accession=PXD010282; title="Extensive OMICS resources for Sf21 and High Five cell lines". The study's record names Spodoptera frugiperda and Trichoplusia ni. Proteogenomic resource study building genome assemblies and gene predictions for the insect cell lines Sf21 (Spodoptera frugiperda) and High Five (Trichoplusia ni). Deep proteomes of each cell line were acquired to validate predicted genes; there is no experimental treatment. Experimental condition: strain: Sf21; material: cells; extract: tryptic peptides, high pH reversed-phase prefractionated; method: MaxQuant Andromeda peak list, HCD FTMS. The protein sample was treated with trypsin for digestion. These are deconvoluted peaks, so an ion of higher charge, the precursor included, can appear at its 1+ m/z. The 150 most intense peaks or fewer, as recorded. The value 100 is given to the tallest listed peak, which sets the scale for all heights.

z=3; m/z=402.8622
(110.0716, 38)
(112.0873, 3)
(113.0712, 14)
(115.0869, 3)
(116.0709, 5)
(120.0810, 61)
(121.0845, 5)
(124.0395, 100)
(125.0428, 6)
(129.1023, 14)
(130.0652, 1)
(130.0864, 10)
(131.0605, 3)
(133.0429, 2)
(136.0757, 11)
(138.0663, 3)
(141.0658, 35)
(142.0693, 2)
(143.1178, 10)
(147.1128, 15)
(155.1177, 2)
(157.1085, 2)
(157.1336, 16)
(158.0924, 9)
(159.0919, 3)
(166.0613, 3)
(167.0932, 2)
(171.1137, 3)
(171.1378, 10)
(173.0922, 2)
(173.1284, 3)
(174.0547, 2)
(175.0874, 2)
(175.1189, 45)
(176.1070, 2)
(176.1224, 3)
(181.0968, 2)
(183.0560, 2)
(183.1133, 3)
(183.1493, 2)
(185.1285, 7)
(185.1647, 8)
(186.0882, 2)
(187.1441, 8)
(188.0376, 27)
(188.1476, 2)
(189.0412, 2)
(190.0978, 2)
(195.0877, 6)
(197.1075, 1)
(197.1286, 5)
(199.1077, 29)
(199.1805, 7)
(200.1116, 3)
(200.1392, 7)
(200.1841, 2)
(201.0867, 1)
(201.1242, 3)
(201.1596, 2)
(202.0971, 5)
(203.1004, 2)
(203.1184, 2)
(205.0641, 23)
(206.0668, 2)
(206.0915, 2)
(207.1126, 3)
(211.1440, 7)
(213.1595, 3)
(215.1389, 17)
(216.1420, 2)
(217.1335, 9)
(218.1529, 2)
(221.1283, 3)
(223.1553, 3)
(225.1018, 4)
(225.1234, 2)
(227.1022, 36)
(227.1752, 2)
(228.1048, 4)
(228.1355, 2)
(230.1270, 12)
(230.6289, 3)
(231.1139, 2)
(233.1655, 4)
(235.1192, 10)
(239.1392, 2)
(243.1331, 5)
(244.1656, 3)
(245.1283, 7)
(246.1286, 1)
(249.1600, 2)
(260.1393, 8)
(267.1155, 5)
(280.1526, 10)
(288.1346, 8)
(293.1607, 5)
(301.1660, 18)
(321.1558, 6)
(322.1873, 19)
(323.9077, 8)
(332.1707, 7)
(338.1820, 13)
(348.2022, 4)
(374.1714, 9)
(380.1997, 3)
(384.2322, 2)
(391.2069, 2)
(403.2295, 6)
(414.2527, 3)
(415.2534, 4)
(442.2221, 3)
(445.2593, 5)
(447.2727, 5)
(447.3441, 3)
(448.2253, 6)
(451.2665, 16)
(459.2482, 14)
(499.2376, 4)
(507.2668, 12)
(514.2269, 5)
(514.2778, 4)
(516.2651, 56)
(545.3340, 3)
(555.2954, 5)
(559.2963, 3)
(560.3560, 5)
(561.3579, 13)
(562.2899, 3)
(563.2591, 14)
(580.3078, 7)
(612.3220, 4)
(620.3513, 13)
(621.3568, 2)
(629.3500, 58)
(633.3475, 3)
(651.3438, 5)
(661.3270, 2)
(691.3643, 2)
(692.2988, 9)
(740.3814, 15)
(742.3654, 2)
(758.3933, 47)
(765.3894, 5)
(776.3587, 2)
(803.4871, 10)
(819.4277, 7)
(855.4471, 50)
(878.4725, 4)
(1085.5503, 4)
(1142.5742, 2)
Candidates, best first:
#1 GM[Oxidation]FPEIGHFR (confidence 0.99)
Modifications: oxidation on M2
Neutral mass: 1205.565 Da
Peak annotations: 110.0716 = imm. H | 112.0873 = imm. R-NH3 | 120.0810 = imm. F | 121.0845 = imm. F iso1 | 141.0658 = b2-CH4SO | 142.0693 = b2-CH4SO iso1 | 157.1085 = y1-H2O | 158.0924 = y1-NH3 | 175.1189 = y1 | 176.1224 = y1 iso1 | 205.0641 = b2 | 206.0668 = b2 iso1 | 230.1270 = y3^2 | 230.6289 = y3^2 iso1 | 288.1346 = b3-CH4SO | 322.1873 = y2 | 374.1714 = internal FPE | 442.2221 = y3-NH3 | 459.2482 = y3 | 499.2376 = y4-NH3 | 514.2269 = b5-CH4SO | 516.2651 = y4 | 612.3220 = y5-NH3 | 629.3500 = y5 | 740.3814 = y6-H2O | 758.3933 = y6 | 855.4471 = y7 | 1085.5503 = y9-CH4SO